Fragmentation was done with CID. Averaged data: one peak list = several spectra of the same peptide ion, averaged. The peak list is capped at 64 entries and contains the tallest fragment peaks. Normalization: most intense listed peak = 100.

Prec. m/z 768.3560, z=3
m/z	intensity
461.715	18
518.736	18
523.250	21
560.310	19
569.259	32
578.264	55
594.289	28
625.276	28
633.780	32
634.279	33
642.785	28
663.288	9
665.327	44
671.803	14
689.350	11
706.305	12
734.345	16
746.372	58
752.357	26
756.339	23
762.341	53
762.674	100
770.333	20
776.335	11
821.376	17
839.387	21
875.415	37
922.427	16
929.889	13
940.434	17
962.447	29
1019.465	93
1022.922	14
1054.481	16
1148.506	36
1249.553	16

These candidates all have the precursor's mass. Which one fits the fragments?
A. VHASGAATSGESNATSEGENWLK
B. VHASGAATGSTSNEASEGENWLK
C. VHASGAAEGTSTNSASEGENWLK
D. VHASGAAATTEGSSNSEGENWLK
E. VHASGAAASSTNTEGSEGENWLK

(E)
Number of matched b and y ions: 8 for A, 11 for B, 8 for C, 8 for D and 19 for E.

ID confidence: very high
Explained peaks:
  560.310 y4
  689.350 y5
  746.372 y6
  875.415 y7
  962.447 y8
  1019.465 y9
  1148.506 y10
  1249.553 y11
  625.276 y11^2
  776.335 y14^2
  523.250 b6
  594.289 b7
  665.327 b8
  752.357 b9
  839.387 b10
  940.434 b11
  1054.481 b12
  578.264 b13^2
  642.785 b14^2
  734.345 b9-18
  821.376 b10-18
  922.427 b11-18
  461.715 b11-18^2
  518.736 b12-18^2
  569.259 b13-18^2
  633.780 b14-18^2
  634.279 b14-17^2
  706.305 b16-17^2
  770.333 b17-18^2
  762.341 p-18^3
  762.674 p-17^3